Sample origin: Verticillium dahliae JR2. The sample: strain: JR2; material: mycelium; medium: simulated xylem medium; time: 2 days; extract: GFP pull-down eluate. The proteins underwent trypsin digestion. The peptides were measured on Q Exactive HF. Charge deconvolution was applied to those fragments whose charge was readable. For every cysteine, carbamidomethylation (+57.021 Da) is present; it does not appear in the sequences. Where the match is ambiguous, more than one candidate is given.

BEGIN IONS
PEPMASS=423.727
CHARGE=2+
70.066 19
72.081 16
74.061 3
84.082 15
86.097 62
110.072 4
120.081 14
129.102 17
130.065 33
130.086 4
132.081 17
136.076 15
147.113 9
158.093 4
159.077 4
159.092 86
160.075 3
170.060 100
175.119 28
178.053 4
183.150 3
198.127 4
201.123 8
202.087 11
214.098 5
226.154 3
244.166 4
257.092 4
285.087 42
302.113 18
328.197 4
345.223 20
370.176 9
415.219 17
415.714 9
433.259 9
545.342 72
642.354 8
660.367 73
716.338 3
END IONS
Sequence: WDISGLR (0.95)
PTMs: none
Elemental formula: C38H59N11O11
Monoisotopic mass: 845.4396 Da
Intensity explained: 51%
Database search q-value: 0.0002
Measured neutral mass: 845.439 Da
Annotation: 86.097 -> imm. L/I | 158.093 -> y1-NH3 | 159.092 -> imm. W | 175.119 -> y1 | 201.123 -> IS internal | 302.113 -> b2 | 328.197 -> y3-NH3 | 345.223 -> y3 | 415.219 -> precursor-NH3^2 | 545.342 -> y5 | 642.354 -> y6-H2O | 660.367 -> y6